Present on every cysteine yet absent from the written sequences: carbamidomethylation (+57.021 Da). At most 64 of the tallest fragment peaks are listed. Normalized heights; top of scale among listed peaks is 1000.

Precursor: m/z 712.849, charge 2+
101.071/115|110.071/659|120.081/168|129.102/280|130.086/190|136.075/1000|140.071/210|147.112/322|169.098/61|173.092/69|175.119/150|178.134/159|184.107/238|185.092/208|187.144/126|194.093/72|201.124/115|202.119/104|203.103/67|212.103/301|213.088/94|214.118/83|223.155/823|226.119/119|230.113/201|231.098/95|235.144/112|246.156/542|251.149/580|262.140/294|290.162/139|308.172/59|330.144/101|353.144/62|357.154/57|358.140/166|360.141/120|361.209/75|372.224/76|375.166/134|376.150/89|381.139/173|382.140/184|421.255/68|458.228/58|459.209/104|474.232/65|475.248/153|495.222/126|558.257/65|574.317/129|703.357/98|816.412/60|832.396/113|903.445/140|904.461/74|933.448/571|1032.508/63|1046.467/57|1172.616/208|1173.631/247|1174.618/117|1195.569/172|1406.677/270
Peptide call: QTYVTEEVNVDK [99%]
Monoisotopic mass: 1423.6831 Da
Intensity explained: 41%
Precursor neutral mass: 1423.683 Da
Order not shown by the fragments: Q1-T2
Assigned peaks: y1 at 147.112; y2 at 262.140; y3 at 361.209; y4 at 475.248; y5 at 574.317; y6 at 703.357; y7 at 832.396; y8 at 933.448; y9 at 1032.508; y10 at 1195.569; b2 at 230.113; y1-H2O at 129.102; y1-NH3 at 130.086; y4-NH3 at 458.228; b2-H2O at 212.103; b2-NH3 at 213.088; b3-H2O at 375.166; b3-NH3 at 376.150; b4-H2O at 474.232; b9-H2O at 1046.467; a1 at 101.071; a2 at 202.119; int(TEE) at 360.141; int(VTEE) at 459.209; immonium Y at 136.075

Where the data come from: The enzyme used for digestion was trypsin. Recorded on Q Exactive. Fragment m/z values are singly charged equivalents where a charge could be assigned, and as recorded otherwise.